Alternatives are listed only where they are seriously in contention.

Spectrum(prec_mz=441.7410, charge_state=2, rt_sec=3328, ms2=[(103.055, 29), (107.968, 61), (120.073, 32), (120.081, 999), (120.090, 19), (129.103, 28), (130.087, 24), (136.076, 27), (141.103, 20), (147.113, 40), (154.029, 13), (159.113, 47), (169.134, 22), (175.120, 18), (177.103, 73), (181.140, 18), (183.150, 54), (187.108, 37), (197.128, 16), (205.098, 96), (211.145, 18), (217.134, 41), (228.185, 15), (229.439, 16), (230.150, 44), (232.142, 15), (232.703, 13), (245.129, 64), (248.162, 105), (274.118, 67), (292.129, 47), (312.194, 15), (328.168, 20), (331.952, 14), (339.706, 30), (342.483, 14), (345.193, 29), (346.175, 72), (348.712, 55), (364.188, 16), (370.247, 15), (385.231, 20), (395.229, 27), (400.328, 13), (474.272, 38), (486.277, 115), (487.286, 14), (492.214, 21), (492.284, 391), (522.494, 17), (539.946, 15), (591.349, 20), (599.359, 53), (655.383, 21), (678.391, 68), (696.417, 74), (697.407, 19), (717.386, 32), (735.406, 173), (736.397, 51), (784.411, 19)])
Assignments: 120.081 is immonium F, 129.103 is y1-H2O, 130.087 is y1-NH3, 147.113 is y1, 159.113 is int. SV-CO, 169.134 is int. VP-CO, 177.103 is a2, 187.108 is int. SV, 197.128 is int. VP, 205.098 is b2, 217.134 is int. PF-CO, 230.150 is y2-H2O, 245.129 is int. PF, 248.162 is y2, 274.118 is b3-H2O, 292.129 is b3, 328.168 is int. PFT-H2O, 346.175 is int. PFT, 395.229 is y3, 474.272 is y4-H2O, 492.284 is y4, 591.349 is y5, 678.391 is y6, 717.386 is y7-H2O, 735.406 is y7
Candidate peptides:
1. FGSVPFTK - 0.99
Modifications: none
Molecular formula: C43H63N9O11
Precursor error: +3.1 ppm
Share of listed intensity explained: 72%
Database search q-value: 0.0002

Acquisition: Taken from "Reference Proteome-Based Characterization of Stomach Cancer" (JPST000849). The sample was taken from Homo sapiens. The sample: strain: MKN-74; material: cells; health: stomach cancer; fraction: fraction 7. Cleavage enzyme: trypsin. Acquisition details: instrument Q Exactive, fragmentation HCD.